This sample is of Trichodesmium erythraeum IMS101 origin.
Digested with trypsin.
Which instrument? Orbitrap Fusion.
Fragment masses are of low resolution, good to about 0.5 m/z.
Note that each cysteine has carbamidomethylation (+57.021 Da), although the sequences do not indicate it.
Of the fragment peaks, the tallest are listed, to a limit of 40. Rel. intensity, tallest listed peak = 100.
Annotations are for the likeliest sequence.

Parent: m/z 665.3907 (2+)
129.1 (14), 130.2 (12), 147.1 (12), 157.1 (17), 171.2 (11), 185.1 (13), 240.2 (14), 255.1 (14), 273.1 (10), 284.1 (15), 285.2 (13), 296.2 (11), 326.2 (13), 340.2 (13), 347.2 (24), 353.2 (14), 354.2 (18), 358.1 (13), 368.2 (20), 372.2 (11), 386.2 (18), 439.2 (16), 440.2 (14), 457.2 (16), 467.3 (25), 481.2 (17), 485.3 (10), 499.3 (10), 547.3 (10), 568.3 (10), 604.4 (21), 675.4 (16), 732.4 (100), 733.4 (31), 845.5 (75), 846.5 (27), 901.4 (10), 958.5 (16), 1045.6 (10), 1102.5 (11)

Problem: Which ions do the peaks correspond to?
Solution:
147.1 → y1 +K
347.2 → y3 +VT
547.3 → y5 +SI
604.4 → y6 +G
675.4 → y7 +A
732.4 → y8 +G
845.5 → y9 +I
958.5 → y10 +I
1045.6 → y11 +S
1102.5 → y12 +G
157.1 → b2 +VG
372.2 → b5 +AGS
485.3 → b6 +I
354.2 → b5-H2O
467.3 → b6-H2O
457.2 → a6
129.1 → a2 or y1-H2O
733.4 → y8 M+1
846.5 → y9 M+1

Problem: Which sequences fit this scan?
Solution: VGAGSIIGAGSIVTK (very high)

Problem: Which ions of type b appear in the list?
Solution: b2, b5 and b6.

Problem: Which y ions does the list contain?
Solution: y1, y3, y5, y6, y7, y8, y9, y10, y11 and y12.